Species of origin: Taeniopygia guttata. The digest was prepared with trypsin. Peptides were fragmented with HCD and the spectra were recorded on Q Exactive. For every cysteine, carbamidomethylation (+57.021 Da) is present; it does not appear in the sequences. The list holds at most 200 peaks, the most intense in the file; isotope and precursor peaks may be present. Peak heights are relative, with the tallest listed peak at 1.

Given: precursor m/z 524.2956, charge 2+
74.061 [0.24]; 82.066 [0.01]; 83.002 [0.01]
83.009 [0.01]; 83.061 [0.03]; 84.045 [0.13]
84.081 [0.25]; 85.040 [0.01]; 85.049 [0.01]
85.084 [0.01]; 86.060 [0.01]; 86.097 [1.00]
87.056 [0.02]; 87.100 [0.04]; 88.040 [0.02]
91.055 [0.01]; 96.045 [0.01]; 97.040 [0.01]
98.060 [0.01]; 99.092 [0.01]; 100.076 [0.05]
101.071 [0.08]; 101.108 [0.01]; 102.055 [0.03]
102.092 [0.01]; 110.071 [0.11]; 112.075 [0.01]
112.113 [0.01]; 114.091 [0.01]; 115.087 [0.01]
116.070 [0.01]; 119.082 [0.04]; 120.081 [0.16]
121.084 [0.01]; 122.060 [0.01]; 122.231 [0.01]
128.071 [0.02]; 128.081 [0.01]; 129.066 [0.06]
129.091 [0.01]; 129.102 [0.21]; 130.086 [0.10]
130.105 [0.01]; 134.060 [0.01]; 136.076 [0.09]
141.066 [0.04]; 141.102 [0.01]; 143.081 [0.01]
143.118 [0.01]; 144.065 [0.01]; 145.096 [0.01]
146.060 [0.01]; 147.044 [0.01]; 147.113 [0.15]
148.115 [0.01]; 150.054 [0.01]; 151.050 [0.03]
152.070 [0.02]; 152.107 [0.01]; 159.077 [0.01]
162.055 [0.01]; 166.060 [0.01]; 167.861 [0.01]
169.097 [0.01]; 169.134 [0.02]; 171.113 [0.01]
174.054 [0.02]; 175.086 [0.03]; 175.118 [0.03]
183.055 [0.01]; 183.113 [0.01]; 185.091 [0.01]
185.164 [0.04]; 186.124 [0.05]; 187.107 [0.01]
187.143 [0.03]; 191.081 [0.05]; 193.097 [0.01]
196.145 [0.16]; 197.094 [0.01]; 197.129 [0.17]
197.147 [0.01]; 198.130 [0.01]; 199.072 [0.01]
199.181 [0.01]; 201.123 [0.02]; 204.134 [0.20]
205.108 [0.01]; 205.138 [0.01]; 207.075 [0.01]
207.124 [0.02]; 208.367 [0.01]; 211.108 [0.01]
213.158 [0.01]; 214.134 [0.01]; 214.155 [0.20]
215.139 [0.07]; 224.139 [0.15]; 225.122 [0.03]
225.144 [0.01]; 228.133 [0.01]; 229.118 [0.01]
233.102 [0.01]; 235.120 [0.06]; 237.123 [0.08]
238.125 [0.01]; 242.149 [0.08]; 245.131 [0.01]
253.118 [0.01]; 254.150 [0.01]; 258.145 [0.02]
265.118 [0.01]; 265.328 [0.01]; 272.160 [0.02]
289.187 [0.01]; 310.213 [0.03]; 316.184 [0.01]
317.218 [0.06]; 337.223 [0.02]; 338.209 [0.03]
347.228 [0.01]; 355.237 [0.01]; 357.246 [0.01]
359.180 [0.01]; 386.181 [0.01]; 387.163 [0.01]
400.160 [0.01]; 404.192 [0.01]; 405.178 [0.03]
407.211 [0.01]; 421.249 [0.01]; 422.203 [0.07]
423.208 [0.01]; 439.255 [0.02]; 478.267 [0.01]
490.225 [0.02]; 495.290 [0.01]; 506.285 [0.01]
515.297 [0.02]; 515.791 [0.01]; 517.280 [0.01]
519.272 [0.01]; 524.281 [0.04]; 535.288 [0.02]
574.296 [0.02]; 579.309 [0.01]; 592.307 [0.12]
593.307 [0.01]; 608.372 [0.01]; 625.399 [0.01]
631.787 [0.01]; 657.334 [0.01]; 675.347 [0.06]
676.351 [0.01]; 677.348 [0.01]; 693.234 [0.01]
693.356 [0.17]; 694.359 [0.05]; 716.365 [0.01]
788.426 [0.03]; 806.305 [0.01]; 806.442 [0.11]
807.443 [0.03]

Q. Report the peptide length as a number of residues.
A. 9 residues in total.

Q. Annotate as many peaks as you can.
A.
147.113 y1 +K
204.134 y2 +G
422.203 y3 +W(diox)
535.288 y4 +L
592.307 y5 +G
693.356 y6 +T
806.442 y7 +I
242.149 b2 +QL
355.237 b3 +I
129.102 y1-H2O
130.086 y1-NH3
186.124 y2-H2O
187.107 y2-NH3
404.192 y3-H2O
405.178 y3-NH3
517.280 y4-H2O
675.347 y6-H2O
788.426 y7-H2O
224.139 b2-H2O
225.122 b2-NH3
337.223 b3-H2O
338.209 b3-NH3
439.255 b4-NH3
495.290 b5-H2O
608.372 b6-H2O
101.071 a1
214.155 a2
141.066 int(TG-H2O)
143.118 int(GL-CO)
159.077 int(TG)
171.113 int(GL)
187.143 int(IT-CO)
197.129 int(IT-H2O)
215.139 int(IT)
254.150 int(ITG-H2O)
272.160 int(ITG)
74.061 Imm-T
84.045 Imm-Q-NH3
84.081 Imm-K-NH3
86.097 Imm-L/I
101.108 Imm-K
85.049 Imm-Q-NH3 13C
85.084 Imm-K-NH3 13C
87.100 Imm-L/I 13C
130.105 y1-H2O 13C
148.115 y1 13C
198.130 int(IT-H2O) 13C
205.138 y2 13C
225.144 b2-H2O 13C
423.208 y3 13C
593.307 y5 13C
676.351 y6-H2O 13C
694.359 y6 13C
807.443 y7 13C

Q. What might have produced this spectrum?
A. QLITGLW(diox)GK, probability 0.90

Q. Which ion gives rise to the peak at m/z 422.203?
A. You are looking at y3 at m/z 422.203, which corresponds to the last 3 residues (WGK), charge 1+.